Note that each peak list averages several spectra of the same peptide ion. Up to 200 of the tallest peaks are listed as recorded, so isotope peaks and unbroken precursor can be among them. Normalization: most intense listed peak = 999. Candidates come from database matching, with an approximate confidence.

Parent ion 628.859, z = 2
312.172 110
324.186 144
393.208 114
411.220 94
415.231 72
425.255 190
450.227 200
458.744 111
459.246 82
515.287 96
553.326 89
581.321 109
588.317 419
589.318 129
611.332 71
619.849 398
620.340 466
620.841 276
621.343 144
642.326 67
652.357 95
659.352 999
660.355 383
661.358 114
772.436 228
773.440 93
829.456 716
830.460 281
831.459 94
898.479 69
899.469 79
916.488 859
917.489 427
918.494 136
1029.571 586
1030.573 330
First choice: QVLSGIAYLHR
Conf.: 99%
Other contenders: none
Molecular formula: C57H93N17O15 | Backbone bonds with an ion: 8 of 10
Annotated peaks: 659.352 = y5 | 916.488 = y8 | 829.456 = y7 | 1029.571 = y9 | 620.340 = parent-NH3++ | 917.489 = y8 M+1 | 588.317 = y4 | 619.849 = parent-H2O++ | 660.355 = y5 M+1 | 1030.573 = y9 M+1 | 830.460 = y7 M+1 | 620.841 = parent-NH3++ M+1 | 772.436 = y6 | 425.255 = y3 | 324.186 = b3-NH3 | 621.343 = parent-NH3++ M+2 | 918.494 = y8 M+2 | 589.318 = y4 M+1 | 661.358 = y5 M+2 | 458.744 = y8++ | 312.172 = y2 | 581.321 = b6-NH3 | 515.287 = y9++ | 652.357 = b7-NH3 | 411.220 = b4-NH3 | 831.459 = y7 M+2 | 773.440 = y6 M+1 | 459.246 = y8++ M+1 | 415.231 = y7++ | 898.479 = y8-H2O | 642.326 = y5-NH3

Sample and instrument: The sample material stems from Zea mays. MS2 fragmentation method: CID.